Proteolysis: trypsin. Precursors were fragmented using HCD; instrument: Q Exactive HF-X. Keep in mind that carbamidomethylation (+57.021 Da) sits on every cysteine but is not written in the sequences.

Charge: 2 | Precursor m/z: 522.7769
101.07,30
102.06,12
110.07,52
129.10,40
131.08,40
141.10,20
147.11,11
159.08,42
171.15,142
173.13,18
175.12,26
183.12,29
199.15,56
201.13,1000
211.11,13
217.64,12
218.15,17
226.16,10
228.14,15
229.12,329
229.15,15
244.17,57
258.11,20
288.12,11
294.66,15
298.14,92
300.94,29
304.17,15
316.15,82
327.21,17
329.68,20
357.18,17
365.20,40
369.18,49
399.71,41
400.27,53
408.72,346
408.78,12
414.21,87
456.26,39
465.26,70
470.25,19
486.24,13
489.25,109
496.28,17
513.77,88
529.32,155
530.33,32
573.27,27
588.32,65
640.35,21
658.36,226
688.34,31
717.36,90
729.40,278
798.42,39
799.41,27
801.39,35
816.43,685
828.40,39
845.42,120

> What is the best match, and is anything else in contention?
DLSAEERPK
ID confidence: confident, 99%
Runners-up: none close

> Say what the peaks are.
102.06 immonium E, 129.10 y1-H2O, 131.08 internal SA-CO, 147.11 y1, 159.08 internal SA, 201.13 a2, 211.11 b2-H2O, 226.16 y2-H2O, 229.12 b2, 244.17 y2, 288.12 internal SAE, 298.14 b3-H2O, 316.15 b3, 329.68 y5++, 365.20 y6++, 369.18 b4-H2O, 399.71 y7-H2O++, 400.27 y3, 408.72 y7++, 456.26 y8-H2O++, 465.26 y8++, 486.24 internal AEER, 513.77 precursor-H2O++, 529.32 y4, 640.35 y5-H2O, 658.36 y5, 729.40 y6, 798.42 y7-H2O, 799.41 y7-NH3, 801.39 b7, 816.43 y7

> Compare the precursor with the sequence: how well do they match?
The calculated m/z comes out at 522.7696, for an error of +13.9 ppm.

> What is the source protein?
Phenylalanine--tRNA ligase alpha subunit (pheS, A0AAW8RBE6, Carnobacterium divergens), residues 50 to 58; it is shared, with other genes numbering 1.

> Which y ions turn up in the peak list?
y1, y2, y3, y4, y5, y6, y7 and y8.